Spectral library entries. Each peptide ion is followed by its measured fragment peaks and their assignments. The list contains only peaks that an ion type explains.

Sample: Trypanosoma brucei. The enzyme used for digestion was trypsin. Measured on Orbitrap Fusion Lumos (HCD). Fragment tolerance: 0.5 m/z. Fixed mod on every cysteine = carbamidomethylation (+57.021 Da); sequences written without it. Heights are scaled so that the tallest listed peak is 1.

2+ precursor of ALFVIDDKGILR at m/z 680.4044
120.23   0.73 "imm F"
157.21   0.57 "a2"
175.19   0.22 "y1"
185.23   0.93 "b2"
270.23   0.10 "y2-H2O"
288.31   0.13 "y2"
332.25   0.73 "b3"
351.30   0.10 "y6(2+)"
403.33   0.14 "a4"
431.32   0.24 "b4"
458.40   0.23 "y4"
465.55   0.38 "y8(2+)"
515.10   0.37 "y9(2+)"
586.48   0.46 "y5"
587.42   0.17 "y5 13C"
588.53   0.66 "y10(2+)"
701.48   0.32 "y6"
702.48   0.14 "y6 13C"
816.53   0.68 "y7"
817.51   0.31 "y7 13C"
929.64   1.00 "y8"
930.59   0.60 "y8 13C"
1028.69   0.47 "y9"
1029.66   0.28 "y9 13C"
1175.75   0.30 "y10"
1176.74   0.22 "y10 13C"
Assignment confidence: very strong

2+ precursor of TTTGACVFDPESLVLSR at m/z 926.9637
175.13   0.12 "y1 or a2"
185.11   0.09 "b2-H2O"
203.16   0.06 "b2"
262.17   0.08 "y2"
286.17   0.06 "b3-H2O"
343.20   0.07 "b4-H2O"
375.29   0.12 "y3"
414.27   0.09 "b5-H2O"
432.20   0.06 "b5"
474.30   0.07 "y4"
574.32   0.05 "b6-H2O"
587.45   0.05 "y5"
656.41   0.08 "y6-H2O"
673.38   0.05 "b7-H2O"
674.43   0.10 "y6"
691.38   0.05 "b7"
820.45   0.13 "b8-H2O"
883.67   0.06 "y8-NH3"
900.57   1.00 "y8"
901.56   0.46 "y8 13C"
1015.61   0.27 "y9"
1016.60   0.17 "y9 13C"
1162.69   0.55 "y10"
1163.67   0.34 "y10 13C"
1261.75   0.21 "y11"
1262.78   0.17 "y11 13C"
1421.79   0.23 "y12"
1422.80   0.21 "y12 13C"
1492.76   0.06 "y13"
1549.82   0.07 "y14"
1550.86   0.07 "y14 13C"
Assignment confidence: very strong

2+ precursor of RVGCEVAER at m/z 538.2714
129.09   0.22 "a1"
157.08   0.16 "y1-H2O"
158.05   0.22 "y1-NH3"
175.10   1.00 "y1"
287.12   0.13 "y2-NH3"
358.23   0.14 "y3-NH3"
375.33   0.09 "y3"
474.39   0.28 "y4"
574.34   0.18 "a5"
602.29   0.30 "b5"
701.37   0.27 "b6"
744.44   0.14 "a7"
772.46   0.28 "b7"
773.49   0.09 "b7 13C"
820.44   0.33 "y7"
821.38   0.10 "y7 13C"
873.47   0.28 "a8"
901.45   0.47 "b8"
902.49   0.28 "b8 13C"
919.47   0.41 "y8"
920.44   0.19 "y8 13C"
Assignment confidence: very strong

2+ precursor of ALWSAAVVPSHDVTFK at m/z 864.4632
147.15   0.15 "y1"
157.09   0.13 "a2"
159.09   0.62 "imm W"
185.12   0.18 "b2"
371.15   0.14 "b3"
494.32   0.16 "y4"
511.23   0.16 "b5-H2O"
529.32   0.13 "b5"
600.32   0.24 "b6"
930.57   1.00 "y8"
931.55   0.49 "y8 13C"
1029.60   0.39 "y9"
1030.60   0.22 "y9 13C"
1128.67   0.30 "y10"
1129.66   0.21 "y10 13C"
1199.73   0.31 "y11"
1200.72   0.23 "y11 13C"
1270.79   0.18 "y12"
1357.73   0.23 "y13"
1358.86   0.14 "y13 13C"
Assignment confidence: very strong

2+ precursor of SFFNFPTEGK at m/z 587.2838
120.13   0.65 "imm F"
129.12   0.24 "y1-H2O"
147.12   0.24 "y1"
186.14   0.14 "y2-H2O"
207.14   1.00 "a2"
217.16   0.12 "b2-H2O"
235.13   0.32 "b2"
315.23   0.14 "y3-H2O"
333.21   0.12 "y3"
434.24   0.15 "y4"
513.33   0.19 "y5-H2O"
531.33   0.70 "y5"
532.30   0.15 "y5 13C"
678.37   0.28 "y6"
792.41   0.18 "y7"
939.53   0.22 "y8"
Assignment confidence: very strong

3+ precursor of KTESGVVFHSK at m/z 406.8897
120.15   0.25 "imm F"
129.21   1.00 "y1-H2O"
147.16   0.22 "y1"
213.11   0.11 "b2-NH3"
234.15   0.23 "y2"
309.22   0.11 "y5(2+)"
353.21   0.24 "y3-H2O"
371.23   0.46 "y3"
428.20   0.11 "b4-H2O"
446.27   0.76 "b4"
447.31   0.20 "b4 13C"
500.30   0.13 "y4-H2O"
503.28   0.20 "b5"
518.25   0.37 "y4"
602.35   0.17 "b6"
617.37   0.21 "y5"
Assignment confidence: very strong